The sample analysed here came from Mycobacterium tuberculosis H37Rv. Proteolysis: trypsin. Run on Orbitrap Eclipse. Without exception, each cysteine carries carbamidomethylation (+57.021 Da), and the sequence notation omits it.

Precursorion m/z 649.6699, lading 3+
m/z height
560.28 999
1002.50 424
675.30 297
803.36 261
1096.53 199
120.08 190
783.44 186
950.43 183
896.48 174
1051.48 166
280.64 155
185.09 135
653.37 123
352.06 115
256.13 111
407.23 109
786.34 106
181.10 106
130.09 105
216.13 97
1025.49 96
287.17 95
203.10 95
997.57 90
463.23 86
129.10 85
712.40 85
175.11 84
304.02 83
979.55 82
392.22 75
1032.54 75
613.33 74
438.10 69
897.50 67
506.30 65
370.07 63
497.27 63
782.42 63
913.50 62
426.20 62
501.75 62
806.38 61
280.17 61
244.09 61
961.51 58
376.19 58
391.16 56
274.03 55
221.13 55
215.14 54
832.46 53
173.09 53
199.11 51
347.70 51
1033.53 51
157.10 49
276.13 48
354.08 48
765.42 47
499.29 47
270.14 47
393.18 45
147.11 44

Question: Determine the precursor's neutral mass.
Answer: Neutral mass: 1945.988 Da; formula: (m/z − 1.00728) × 3.

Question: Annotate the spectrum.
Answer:
376.19,y4
463.23,y5
560.28,y6
280.64,y6++
675.30,y7
803.36,y8
950.43,y9
1051.48,y10
216.13,b2
287.17,b3
221.13,b5++
613.33,b7
712.40,b8
783.44,b9
392.22,b9++
997.57,b11
499.29,b11++
786.34,y8-NH3
393.18,y8-H2O++
199.11,b2-NH3
270.14,b3-NH3
347.70,b8-H2O++
765.42,b9-H2O
979.55,b11-H2O
157.10,int(PS-CO)
173.09,int(AT)
185.09,int(PS)
215.14,int(LT)
244.09,int(QD)
276.13,int(FQ)
391.16,int(FQD)
497.27,int(PGATVA)
120.08,immonium F

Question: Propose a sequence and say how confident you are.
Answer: SKAPGATVALTFQDPSGGSR
Confidence: confident
Close rivals: none in contention
Likely co-fragmented peptide: TTAENEFVM[Oxidation]LK (2+, m/z 649.82): y1 147.11, b2 203.10, y3 407.23, y4 506.30, y5 653.37, y6 782.42, y8 1025.49, y9 1096.53